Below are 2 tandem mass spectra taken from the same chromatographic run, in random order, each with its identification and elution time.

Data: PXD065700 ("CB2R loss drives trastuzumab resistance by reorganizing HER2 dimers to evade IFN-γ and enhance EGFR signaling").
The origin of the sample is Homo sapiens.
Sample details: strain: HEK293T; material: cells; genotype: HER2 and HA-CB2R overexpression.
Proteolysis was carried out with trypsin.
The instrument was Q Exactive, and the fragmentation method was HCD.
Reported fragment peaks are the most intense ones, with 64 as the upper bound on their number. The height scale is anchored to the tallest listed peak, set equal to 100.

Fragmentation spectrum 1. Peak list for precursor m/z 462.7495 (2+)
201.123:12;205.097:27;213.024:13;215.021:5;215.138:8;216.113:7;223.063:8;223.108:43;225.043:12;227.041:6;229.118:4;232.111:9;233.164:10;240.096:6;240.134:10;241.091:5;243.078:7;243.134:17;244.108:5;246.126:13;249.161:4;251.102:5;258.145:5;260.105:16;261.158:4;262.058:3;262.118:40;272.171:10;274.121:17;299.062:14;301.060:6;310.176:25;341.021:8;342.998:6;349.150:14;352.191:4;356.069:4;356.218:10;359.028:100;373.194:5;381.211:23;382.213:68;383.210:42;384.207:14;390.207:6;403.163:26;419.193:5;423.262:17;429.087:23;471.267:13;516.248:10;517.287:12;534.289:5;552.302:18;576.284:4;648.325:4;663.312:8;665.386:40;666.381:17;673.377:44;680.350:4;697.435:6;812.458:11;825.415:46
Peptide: VC[Carbamidomethyl]LELYK (0.98)
Ion assignments:
ion	m/z
y6	825.415
y5	665.386
y2	310.176
y4	552.302
y3	423.262
b2	260.105
a2	232.111
y4-H2O	534.289
b3	373.194
Retention time: 45.5 min

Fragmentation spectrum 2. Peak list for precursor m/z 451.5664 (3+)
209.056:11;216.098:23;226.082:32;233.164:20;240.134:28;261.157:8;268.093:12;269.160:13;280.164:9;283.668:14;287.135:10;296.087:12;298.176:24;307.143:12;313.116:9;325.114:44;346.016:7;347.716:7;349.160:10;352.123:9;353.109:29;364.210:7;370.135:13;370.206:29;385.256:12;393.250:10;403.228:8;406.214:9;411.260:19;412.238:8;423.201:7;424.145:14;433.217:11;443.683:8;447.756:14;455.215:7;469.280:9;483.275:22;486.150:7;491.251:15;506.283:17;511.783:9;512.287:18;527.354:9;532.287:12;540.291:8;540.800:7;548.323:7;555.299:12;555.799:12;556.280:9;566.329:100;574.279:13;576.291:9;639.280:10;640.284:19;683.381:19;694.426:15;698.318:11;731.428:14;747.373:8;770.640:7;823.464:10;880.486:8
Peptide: ENSGAAEKPVTIH (0.99)
Ion assignments:
ion	m/z
y5	566.329
b2-H2O	226.082
y3	370.206
int PVT	298.176
a2	216.098
y9^2+	483.275
int PVTI	411.260
y6	694.426
y8^2+	447.756
y5^2+	283.668
y2	269.160
b4-H2O	370.135
y11^2+ isotope	555.799
y11^2+	555.299
y7	823.464
int SGAA	287.135
y4	469.280
y10^2+	511.783
int PVT-H2O	280.164
b3-H2O	313.116
y7-H2O^2+	403.228
y7^2+	412.238
y6^2+	347.716
y5-H2O	548.323
Retention time: 20.3 min